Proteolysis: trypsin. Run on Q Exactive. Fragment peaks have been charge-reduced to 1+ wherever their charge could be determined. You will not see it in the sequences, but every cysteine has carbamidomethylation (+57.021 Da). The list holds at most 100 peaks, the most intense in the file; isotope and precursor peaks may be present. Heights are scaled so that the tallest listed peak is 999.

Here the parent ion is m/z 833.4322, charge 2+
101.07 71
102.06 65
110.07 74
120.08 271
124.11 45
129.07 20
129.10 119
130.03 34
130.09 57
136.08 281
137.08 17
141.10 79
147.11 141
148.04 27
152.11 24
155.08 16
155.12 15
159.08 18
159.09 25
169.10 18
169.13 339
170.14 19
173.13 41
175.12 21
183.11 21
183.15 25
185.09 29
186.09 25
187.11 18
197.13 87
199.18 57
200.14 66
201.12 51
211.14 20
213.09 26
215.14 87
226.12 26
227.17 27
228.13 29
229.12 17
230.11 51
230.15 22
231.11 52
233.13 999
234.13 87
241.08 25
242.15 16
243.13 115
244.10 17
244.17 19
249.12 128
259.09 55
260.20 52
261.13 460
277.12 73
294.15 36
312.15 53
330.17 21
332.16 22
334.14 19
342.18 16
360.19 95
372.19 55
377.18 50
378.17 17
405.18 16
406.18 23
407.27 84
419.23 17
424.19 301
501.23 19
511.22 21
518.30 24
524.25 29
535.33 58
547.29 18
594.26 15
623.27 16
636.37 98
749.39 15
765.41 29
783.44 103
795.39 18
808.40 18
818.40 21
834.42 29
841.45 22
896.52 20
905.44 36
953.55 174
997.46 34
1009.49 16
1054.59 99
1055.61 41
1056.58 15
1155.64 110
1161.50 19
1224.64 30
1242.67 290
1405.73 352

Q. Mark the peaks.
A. 147.11 [y1+ +K] | 260.20 [y2+ +I] | 407.27 [y3+ +F] | 535.33 [y4+ +Q] | 636.37 [y5+ +T] | 783.44 [y6+ +F] | 896.52 [y7+ +L] | 953.55 [y8+ +G] | 1054.59 [y9+ +T] | 1155.64 [y10+ +T] | 1242.67 [y11+ +S] | 1405.73 [y12+ +Y] | 261.13 [b2+ +M(+15.99)I] | 424.19 [b3+ +Y] | 511.22 [b4+ +S] | 129.10 [y1-H2O+] | 130.09 [y1-NH3+] | 518.30 [y4-NH3+] | 1224.64 [y11-H2O+] | 197.13 [b2-CH4SO+] | 360.19 [b3-CH4SO+] | 406.18 [b3-H2O+] | 594.26 [b5-H2O+] | 233.13 [a2+] | 159.08 [TG internal] | 230.11 [TQ internal] | 231.11 [FT-H2O internal] | 249.12 [FT internal] | 377.18 [FTQ internal] | 419.23 [TGLF internal] | 524.25 [FTQF internal] | 101.07 [Q immonium] | 120.08 [F immonium] | 136.08 [Y immonium] | 137.08 [Y immonium 13C] | 234.13 [a2+ 13C]

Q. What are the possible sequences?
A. M(+15.99)IYSTTGLFTQFIK (99%)

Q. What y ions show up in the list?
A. y1, y2, y3, y4, y5, y6, y7, y8, y9, y10, y11 and y12.